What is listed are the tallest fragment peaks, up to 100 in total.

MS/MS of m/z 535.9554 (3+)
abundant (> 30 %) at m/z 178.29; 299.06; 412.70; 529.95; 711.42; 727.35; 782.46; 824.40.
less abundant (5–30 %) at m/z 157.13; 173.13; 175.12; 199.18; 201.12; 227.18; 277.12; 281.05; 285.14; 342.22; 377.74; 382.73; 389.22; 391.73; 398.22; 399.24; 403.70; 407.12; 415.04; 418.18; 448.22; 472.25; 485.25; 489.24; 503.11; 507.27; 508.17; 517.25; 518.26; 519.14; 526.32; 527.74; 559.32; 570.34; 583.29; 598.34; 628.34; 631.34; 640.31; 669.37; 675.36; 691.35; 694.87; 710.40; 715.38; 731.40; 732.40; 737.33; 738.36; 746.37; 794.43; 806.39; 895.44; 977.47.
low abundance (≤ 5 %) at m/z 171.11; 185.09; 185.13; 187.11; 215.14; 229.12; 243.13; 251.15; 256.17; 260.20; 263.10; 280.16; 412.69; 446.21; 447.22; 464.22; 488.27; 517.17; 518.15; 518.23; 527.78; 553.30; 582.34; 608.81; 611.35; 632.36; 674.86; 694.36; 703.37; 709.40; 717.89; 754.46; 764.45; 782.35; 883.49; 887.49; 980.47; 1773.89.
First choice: SLFHLIAPSGYC(cam)IK
Assignment confidence: 0.99
Lower-ranked matches: nothing close
Modifications: carbamidomethylation on C12
Calculated mass: 1604.8385 Da
Error: +3.7 ppm
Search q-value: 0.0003
Protein match: Murein tetrapeptide carboxypeptidase (ldcA, Q8XDJ8)
Species: Escherichia coli
Neutral mass: 1604.844 Da
Order not fixed by the main ion series: S1-L2, F3-H4, Y11-C12, I13-K14
Peaks accounted for:
412.70,y7++
782.46,b7
824.40,y7
529.95,precursor-H2O+++
727.35,y6
711.42,b6
598.34,b5
640.31,y5
173.13,a2
448.22,y8++
391.73,b7++
485.25,b4
199.18,internal LI-CO
157.13,internal IA-CO
201.12,b2
382.73,b7-H2O++
398.22,internal LFH
403.70,y7-H2O++
806.39,y7-H2O
570.34,a5
583.29,y4
694.87,y12-H2O++ M+1
895.44,y8
227.18,internal LI
285.14,internal FH
764.45,b7-H2O
703.37,y12++
694.36,y12-H2O++
251.15,internal HL
260.20,y2
185.09,internal PS
754.46,a7
185.13,internal IA

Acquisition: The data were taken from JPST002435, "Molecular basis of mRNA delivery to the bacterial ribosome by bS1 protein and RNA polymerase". The material is from Escherichia coli. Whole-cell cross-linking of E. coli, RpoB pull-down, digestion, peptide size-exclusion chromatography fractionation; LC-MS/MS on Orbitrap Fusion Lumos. Conditions of this sample: fraction: peptide SEC fraction 10. Proteins were subjected to digestion with trypsin. Fragmentation: HCD; instrument: Orbitrap Fusion Lumos.